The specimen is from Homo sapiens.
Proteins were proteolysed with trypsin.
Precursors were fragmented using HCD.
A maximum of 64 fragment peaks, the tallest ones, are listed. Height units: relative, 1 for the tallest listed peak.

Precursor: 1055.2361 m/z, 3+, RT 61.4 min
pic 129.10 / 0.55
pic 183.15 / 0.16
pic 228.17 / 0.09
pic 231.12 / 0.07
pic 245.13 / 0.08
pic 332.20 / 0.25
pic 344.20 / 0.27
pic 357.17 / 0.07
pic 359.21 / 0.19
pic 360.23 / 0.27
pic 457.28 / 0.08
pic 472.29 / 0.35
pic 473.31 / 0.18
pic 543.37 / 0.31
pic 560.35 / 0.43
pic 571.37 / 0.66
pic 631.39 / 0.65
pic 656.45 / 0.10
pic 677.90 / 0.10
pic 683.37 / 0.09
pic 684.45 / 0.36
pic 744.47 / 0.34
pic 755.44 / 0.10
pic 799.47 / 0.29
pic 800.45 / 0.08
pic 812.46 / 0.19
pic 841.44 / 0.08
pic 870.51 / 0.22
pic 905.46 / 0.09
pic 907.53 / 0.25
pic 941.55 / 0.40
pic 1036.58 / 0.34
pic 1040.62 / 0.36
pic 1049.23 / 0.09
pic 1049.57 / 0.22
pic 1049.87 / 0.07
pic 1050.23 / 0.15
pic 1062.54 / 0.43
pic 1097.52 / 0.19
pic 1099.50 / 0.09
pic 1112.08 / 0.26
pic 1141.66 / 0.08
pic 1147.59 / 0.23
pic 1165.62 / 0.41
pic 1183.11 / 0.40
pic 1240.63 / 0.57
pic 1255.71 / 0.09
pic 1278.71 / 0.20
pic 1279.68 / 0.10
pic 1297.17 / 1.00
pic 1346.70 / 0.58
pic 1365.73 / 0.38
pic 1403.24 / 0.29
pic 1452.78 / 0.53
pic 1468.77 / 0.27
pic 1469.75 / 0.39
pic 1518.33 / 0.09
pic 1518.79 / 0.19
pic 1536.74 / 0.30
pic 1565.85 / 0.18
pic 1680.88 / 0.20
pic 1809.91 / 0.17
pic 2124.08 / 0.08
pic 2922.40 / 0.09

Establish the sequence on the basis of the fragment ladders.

The precursor's neutral mass is 3162.686 Da, given m/z 1055.2361 and charge 3+.

y series from the C-terminal end, starting value H2O + H+ (19.018):
y(n) 360.23: +341.21 = a gap that this step does not resolve
y(n) 473.31: +113.08 = L/I
y(n) 560.35: +87.04 = S
y(n) 631.39: +71.04 = A
y(n) 744.47: +113.08 = L/I
y(n) 907.53: +163.06 = Y
y(n) 1036.58: +129.05 = E
y(n) 1165.62: +129.04 = E
y(n) 1278.71: +113.09 = L/I
y(n) 1365.73: +87.02 = S
y(n) 1452.78: +87.05 = S
y(n) 1565.85: +113.07 = L/I
y(n) 1680.88: +115.03 = D
y(n) 1809.91: +129.03 = E
y(n) 2124.08: +314.17 = a gap, perhaps K + W
What is left from the last y ion to MH+: 1039.61 = a gap that this step does not resolve

b series from the N-terminal end, starting value H+ (1.007):
b2 228.17: +227.16 = a gap, perhaps K + V
b3 359.21: +131.04 = M
b4 472.29: +113.08 = L/I
b5 571.37: +99.08 = V
b6 684.45: +113.08 = L/I
b7 799.47: +115.02 = D
b8 870.51: +71.04 = A
b9 941.55: +71.04 = A
b10 1040.62: +99.07 = V
b11 1141.66: +101.04 = T
b12 1255.71: +114.05 = N

From b 1255.71, y 1809.91 and the neutral mass: 99.08 = V

Combined: {227.16}MLVLDAAVTNVEDLSSLEEYLASL{341.21}. These steps give only the mass of each gap. L is written for L/I.

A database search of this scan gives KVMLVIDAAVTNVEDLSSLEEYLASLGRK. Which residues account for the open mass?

227.16: KV, 227.163 by calculation
341.21: GRK, 341.218 by calculation
Calculated mass 3162.685 Da; observed 3162.686 Da.

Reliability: almost certain
Assigned peaks:
129.10: y1-H2O
228.17: b2
231.12: internal VM
245.13: internal ML
344.20: internal VML
357.17: internal DAAV
359.21: b3
360.23: y3
457.28: internal MLVI
472.29: b4
473.31: y4
543.37: a5
560.35: y5
571.37: b5
631.39: y6
656.45: a6
677.90: b13++
683.37: y12++
684.45: b6
744.47: y7
799.47: b7
870.51: b8
905.46: y16++
907.53: y8
941.55: b9
1036.58: y9
1040.62: b10
1049.23: precursor-H2O+++
1049.57: precursor-NH3+++
1062.54: y19++
1112.08: y20++
1141.66: b11
1147.59: y21++
1165.62: y10
1183.11: y22++
1240.63: y23++
1255.71: b12
1278.71: y11
1297.17: y24++
1346.70: y25++
1365.73: y12
1403.24: y26++
1452.78: y13
1468.77: y27++
1565.85: y14
1680.88: y15
1809.91: y16
2124.08: y19